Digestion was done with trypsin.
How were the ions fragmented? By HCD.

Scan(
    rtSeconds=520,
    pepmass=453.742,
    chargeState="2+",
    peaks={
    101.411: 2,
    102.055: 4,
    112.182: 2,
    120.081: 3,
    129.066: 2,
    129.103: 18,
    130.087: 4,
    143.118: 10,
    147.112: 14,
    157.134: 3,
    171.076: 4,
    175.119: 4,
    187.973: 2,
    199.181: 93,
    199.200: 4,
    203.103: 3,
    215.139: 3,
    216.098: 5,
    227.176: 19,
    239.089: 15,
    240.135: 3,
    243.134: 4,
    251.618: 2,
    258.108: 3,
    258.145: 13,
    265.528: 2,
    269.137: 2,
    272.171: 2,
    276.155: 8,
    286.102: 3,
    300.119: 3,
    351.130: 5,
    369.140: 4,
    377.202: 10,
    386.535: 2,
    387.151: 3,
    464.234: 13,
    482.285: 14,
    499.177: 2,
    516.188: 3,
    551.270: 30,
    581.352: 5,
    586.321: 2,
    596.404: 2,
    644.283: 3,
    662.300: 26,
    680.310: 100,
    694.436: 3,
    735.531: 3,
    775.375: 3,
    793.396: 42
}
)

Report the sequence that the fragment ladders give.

Since the precursor at m/z 453.742 has charge 2+, its neutral mass is 905.469 Da.

y fragments, read from the C-terminus, starting with one water and one proton (19.018):
y1 147.112: +128.094 = K
y2 276.155: +129.043 = E
y3 377.202: +101.047 = T
y4 464.234: +87.032 = S
y5 551.270: +87.036 = S
y6 680.310: +129.040 = E
y7 793.396: +113.086 = L/I
Final y -> MH+: 113.08 = L/I

This spectrum was matched to LLESSTEK, which has a computed mass of 905.471 Da. These steps cannot tell L from I.

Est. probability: 0.99
Fragment ions:
- 102.055: imm(E)
- 129.103: y1-H2O
- 130.087: y1-NH3
- 147.112: y1
- 199.181: a2
- 215.139: LE-CO internal
- 227.176: b2
- 243.134: LE internal
- 258.145: y2-H2O
- 276.155: y2
- 377.202: y3
- 464.234: y4
- 551.270: y5
- 662.300: y6-H2O
- 680.310: y6
- 775.375: y7-H2O
- 793.396: y7